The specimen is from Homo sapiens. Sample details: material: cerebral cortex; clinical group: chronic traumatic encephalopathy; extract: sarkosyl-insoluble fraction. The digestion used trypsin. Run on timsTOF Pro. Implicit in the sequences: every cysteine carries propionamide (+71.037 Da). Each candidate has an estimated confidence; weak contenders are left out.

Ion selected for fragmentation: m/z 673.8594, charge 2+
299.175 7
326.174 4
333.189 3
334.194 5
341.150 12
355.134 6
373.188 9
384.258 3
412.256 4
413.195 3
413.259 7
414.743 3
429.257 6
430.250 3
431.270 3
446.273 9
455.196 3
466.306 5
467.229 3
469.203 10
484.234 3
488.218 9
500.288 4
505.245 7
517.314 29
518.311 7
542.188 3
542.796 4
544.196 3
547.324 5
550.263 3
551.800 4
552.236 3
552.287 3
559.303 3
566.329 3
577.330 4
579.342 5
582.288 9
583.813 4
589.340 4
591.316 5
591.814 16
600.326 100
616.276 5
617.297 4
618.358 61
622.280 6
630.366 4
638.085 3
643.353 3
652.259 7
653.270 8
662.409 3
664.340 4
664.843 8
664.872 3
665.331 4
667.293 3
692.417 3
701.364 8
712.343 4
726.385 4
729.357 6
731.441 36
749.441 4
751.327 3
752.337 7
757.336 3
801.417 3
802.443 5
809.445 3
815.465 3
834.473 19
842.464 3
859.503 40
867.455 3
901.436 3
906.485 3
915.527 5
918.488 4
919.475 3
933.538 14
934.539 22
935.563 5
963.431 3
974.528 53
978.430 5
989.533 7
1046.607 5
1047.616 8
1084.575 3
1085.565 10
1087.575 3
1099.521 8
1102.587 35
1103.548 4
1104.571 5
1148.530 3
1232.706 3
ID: FPQDQLTALTGR (prob. 0.99)
Formula: C59H95N17O19; Calculated monoisotopic mass: 1345.6990 Da; Precursor mass error: +3.9 ppm; Intensity explained: 56%; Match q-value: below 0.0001; Source protein: Malate dehydrogenase, mitochondrial (MDH2, P40926); Location: 218-229; Species: Homo sapiens; Precursor neutral mass: 1345.704 Da; Peptide ends: one end was not made by the enzyme; Stretches of unproven order: T10-R12
Annotation: 333.19: y3 | 446.27: y4 | 517.31: y5 | 618.36: y6 | 731.44: y7 | 859.50: y8 | 430.25: y8++ | 974.53: y9 | 1102.59: y10 | 551.80: y10++ | 600.33: y11++ | 373.19: b3 | 488.22: b4 | 616.28: b5 | 729.36: b6 | 901.44: b8 | 500.29: y5-NH3 | 842.46: y8-NH3 | 1084.58: y10-H2O | 1085.57: y10-NH3 | 542.80: y10-H2O++ | 591.32: y11-H2O++ | 591.81: y11-NH3++ | 701.36: a6 | 469.20: int PQDQ | 582.29: int PQDQL